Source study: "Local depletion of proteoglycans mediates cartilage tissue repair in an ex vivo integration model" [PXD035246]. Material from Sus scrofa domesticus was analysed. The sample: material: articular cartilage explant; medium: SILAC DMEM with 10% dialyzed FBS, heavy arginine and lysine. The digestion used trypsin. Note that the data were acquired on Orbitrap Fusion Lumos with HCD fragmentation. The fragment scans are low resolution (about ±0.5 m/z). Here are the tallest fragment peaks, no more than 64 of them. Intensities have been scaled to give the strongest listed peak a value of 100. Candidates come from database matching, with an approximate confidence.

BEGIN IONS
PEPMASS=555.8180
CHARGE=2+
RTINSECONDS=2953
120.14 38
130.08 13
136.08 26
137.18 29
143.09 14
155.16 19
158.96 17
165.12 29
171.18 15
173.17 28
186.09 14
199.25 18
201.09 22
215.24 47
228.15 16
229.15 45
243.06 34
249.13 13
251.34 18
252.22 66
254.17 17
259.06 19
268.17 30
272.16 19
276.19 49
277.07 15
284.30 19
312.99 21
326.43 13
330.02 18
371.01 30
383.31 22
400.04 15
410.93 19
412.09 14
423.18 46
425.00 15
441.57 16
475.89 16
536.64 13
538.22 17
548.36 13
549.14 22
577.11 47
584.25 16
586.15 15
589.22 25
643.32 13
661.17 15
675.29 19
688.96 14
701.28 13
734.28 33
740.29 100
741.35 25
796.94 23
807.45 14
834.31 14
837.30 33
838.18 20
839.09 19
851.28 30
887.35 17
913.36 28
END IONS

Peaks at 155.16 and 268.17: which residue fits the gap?
The gap comes to 113.01. The residue that fits is leucine or isoleucine (L/I), residue mass 113.08.

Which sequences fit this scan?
{"LEQPFLDLK[Label:13C(6)15N(2)]": "99%"}

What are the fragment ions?
155.16 y1 +K[Label:13C(6)15N(2)], 268.17 y2 +L, 383.31 y3 +D, 643.32 y5 +FL, 740.29 y6 +P, 243.06 b2 +LE, 215.24 a2, 371.01 b3 or y6++, 120.14 F immonium, 741.35 y6 M+1

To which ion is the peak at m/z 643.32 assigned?
The ion y5 gives the peak at m/z 643.32; it corresponds to the last 5 residues (FLDLK), charge 1+.